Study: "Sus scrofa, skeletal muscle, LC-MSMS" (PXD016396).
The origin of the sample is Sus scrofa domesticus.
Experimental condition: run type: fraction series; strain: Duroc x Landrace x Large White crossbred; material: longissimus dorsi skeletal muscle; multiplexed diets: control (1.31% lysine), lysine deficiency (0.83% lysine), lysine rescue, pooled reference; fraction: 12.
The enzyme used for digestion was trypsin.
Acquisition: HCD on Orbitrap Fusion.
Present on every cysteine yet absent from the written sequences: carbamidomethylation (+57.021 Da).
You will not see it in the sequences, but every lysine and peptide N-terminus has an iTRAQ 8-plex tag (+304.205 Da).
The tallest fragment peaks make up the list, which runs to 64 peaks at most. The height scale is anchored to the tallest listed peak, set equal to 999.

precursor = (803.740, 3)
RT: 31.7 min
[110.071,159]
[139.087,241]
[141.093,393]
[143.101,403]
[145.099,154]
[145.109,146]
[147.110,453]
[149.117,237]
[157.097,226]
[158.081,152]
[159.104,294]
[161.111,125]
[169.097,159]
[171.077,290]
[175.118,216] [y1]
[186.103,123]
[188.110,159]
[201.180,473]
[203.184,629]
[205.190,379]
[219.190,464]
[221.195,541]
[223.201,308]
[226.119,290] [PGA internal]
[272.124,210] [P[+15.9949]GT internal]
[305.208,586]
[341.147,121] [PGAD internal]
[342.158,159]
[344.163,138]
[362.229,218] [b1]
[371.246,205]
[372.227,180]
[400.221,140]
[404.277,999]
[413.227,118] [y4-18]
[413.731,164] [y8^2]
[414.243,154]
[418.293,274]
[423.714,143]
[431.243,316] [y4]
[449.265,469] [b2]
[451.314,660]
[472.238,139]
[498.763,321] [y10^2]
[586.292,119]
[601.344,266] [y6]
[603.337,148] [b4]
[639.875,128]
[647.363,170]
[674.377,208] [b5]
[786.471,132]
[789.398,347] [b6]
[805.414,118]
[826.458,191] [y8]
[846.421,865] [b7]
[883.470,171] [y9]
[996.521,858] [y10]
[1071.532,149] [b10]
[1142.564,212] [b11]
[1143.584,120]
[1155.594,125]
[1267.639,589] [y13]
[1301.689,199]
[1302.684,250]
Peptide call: GSPGADGPAGAP[+15.9949]GTP[+15.9949]GPQGIAGQR [70%]
Neutral mass: 2408.198 Da